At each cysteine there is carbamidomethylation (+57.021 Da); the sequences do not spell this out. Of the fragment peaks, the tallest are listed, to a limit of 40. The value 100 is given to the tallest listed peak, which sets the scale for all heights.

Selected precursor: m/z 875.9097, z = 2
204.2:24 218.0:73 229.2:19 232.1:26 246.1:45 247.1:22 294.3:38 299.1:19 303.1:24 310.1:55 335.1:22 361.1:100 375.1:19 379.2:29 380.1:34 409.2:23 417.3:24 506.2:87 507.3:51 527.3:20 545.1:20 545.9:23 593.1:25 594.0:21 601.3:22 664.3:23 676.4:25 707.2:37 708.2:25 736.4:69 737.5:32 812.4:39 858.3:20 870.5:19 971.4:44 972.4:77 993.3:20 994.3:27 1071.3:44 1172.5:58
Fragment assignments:
y2+	310.1
y3+	409.2
y4+	506.2
y5+	593.1
y6+	707.2
y7+	870.5
y8+	971.4
b2+	246.1
b3+	303.1
b4+	417.3
b6-NH3+	664.3
a2+	218.0
Match: NMGNYTVTYNSPVYK (0.99)
PTMs: none
Formula: C78H115N19O25S
Matched intensity: 34%
Cleavages seen: 10 of 14
Stretches of unproven order: N1-M2, Y5-V7, Y14-K15

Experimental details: In terms of species, the sample is from Bacillus subtilis subsp. subtilis NCIB 3610 = ATCC 6051 = DSM 10. Conditions of this sample: strain: NCIB 3610; material: pellicle biofilm cells; time: 32 h. Proteolysis was carried out with trypsin. Frag. method: HCD. Expect fragment mass errors of up to 0.5 m/z.